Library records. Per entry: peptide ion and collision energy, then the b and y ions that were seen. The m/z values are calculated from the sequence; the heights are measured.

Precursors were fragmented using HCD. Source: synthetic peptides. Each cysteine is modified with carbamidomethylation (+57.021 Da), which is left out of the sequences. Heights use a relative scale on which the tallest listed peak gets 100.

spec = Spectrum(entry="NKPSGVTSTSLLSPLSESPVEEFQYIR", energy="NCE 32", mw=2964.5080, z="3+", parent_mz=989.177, data=[(175.119, 19, "y1"), (243.145, 12, "b2"), (288.203, 9, "y2"), (340.198, 3, "b3"), (342.687, 1, "b7++"), (386.203, 2, "b8++"), (428.222, 5, "y6++"), (451.266, 14, "y3"), (480.243, 1, "b10++"), (536.785, 1, "b11++"), (579.325, 13, "y4"), (583.320, 9, "b6"), (590.803, 21, "y9++"), (593.327, 1, "b12++"), (634.320, 6, "y10++"), (636.843, 5, "b13++"), (684.367, 6, "b7"), (685.370, 8, "b14++"), (726.393, 23, "y5"), (741.912, 2, "b15++"), (742.357, 1, "y12++"), (771.400, 4, "b8"), (785.428, 2, "b16++"), (847.425, 11, "y14++"), (855.436, 22, "y6"), (872.447, 5, "b9"), (890.941, 2, "y15++"), (959.479, 11, "b10"), (984.479, 30, "y7"), (1072.563, 17, "b11"), (1083.547, 11, "y8"), (1180.600, 100, "y9"), (1185.647, 18, "b12"), (1267.632, 44, "y10"), (1272.679, 28, "b13"), (1396.674, 18, "y11"), (1482.816, 3, "b15"), (1483.706, 28, "y12"), (1596.790, 5, "y13"), (1693.843, 18, "y14"), (1698.891, 2, "b17"), (1780.875, 4, "y15"), (1785.923, 2, "b18")])

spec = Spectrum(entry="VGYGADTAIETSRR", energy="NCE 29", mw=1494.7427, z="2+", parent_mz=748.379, data=[(175.119, 16, "y1"), (320.160, 2, "b3"), (331.220, 1, "y2"), (377.182, 2, "b4"), (416.735, 2, "y7++"), (418.252, 2, "y3"), (448.219, 1, "b5"), (467.259, 100, "y8++"), (519.300, 11, "y4"), (524.773, 4, "y9++"), (560.291, 2, "y10++"), (563.246, 7, "b6"), (588.802, 8, "y11++"), (648.342, 4, "y5"), (661.323, 1, "b13++"), (664.294, 2, "b7"), (670.334, 17, "y12++"), (698.844, 15, "y13++"), (735.331, 3, "b8"), (761.426, 3, "y6"), (832.464, 3, "y7"), (848.415, 2, "b9"), (933.511, 10, "y8"), (977.457, 2, "b10"), (1048.538, 3, "y9"), (1176.597, 2, "y11"), (1321.638, 7, "b13"), (1339.660, 5, "y12")])

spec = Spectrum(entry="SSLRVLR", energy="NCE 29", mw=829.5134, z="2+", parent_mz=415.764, data=[(175.071, 25, "b2"), (175.119, 100, "y1"), (288.203, 13, "y2"), (328.732, 11, "y5++"), (372.248, 7, "y6++"), (387.271, 40, "y3"), (444.257, 19, "b4"), (543.325, 25, "b5"), (656.409, 48, "b6")])